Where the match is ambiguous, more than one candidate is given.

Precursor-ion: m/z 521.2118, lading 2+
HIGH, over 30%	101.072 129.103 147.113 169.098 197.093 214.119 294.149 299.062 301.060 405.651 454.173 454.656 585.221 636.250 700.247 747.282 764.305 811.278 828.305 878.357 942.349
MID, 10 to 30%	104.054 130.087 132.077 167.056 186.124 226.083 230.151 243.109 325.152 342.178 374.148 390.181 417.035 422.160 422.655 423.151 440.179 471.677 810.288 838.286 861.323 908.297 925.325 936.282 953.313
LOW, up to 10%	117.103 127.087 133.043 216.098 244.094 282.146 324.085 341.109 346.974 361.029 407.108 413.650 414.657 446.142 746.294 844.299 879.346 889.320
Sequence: VNQDMC[+57.0215]M[+15.9949]K
Match confidence: 0.98
Next best: none
Modified residues: carbamidomethylation on C6 and oxidation on M7; Mass error: +0.1 ppm; Bond coverage: 6 of 7; Protein: Lambda-crystallin homolog (CRYL1, Q9Y2S2); Residues: 280-287; Neutral mass: 1040.409 Da
Marked peaks: y1 147.113, y2 294.149, y4 585.221, y5 700.247, y6 828.305, y6++ 414.657, y7 942.349, y7++ 471.677, b2 214.119, b3 342.178, y1-H2O 129.103, y1-NH3 130.087, y2-CH4SO 230.151, y3-CH4SO 390.181, y5-CH4SO 636.250, y6-CH4SO 764.305, y6-H2O 810.288, y6-NH3 811.278, y6-H2O++ 405.651, y7-CH4SO 878.357, y7-NH3 925.325, b2-NH3 197.093, b3-NH3 325.152, b4-NH3 440.179, a2 186.124, internal QD-CO 216.098, internal NQ 243.109, internal QD 244.094, internal DMC[+57.0215] 407.108, imm. Q 101.072, imm. M 104.054, imm. C(cam) 133.043

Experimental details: Organism(s): Homo sapiens. Protein digestion was performed with trypsin. Tandem mass spectra were obtained by HCD.